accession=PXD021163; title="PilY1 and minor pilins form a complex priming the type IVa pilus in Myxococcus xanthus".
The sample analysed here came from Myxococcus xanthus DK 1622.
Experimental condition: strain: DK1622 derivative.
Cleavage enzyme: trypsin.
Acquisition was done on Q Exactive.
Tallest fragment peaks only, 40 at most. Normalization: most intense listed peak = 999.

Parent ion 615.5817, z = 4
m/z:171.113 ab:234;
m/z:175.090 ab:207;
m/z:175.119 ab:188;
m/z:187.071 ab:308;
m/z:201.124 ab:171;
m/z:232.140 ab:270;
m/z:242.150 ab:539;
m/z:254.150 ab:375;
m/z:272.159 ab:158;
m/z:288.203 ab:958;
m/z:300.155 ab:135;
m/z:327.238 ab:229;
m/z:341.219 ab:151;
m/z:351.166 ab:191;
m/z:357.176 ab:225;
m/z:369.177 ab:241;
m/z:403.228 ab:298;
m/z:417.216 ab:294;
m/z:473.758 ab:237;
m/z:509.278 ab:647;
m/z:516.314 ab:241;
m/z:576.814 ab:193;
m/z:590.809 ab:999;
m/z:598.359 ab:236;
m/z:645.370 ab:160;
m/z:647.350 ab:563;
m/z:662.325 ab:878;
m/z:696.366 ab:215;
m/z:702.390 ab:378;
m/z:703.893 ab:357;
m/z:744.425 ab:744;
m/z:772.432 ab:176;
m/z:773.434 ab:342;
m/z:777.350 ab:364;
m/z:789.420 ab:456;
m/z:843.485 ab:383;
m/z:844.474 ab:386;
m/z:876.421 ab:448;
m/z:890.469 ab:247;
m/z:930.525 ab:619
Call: RDVLPDHLAYILYTSGSTGRPK
Confidence: firm
Modified residues: none
Calculated monoisotopic mass: 2458.2969 Da
Precursor error: +0.3 ppm
Explained intensity: 32%
From protein: Non-ribosomal peptide synthetase (MXAN_4296, Q1D4F2)
Residues: 669-690
Organism: Myxococcus xanthus
Peaks accounted for:
* 590.809 = b(10)^2
* 509.278 = b(9)^2
* 647.350 = b(11)^2
* 789.420 = y(8)
* 702.390 = y(7)
* 703.893 = b(12)^2
* 417.216 = b(7)^2
* 890.469 = y(9)
* 473.758 = b(8)^2
* 696.366 = b(6)
* 645.370 = y(6)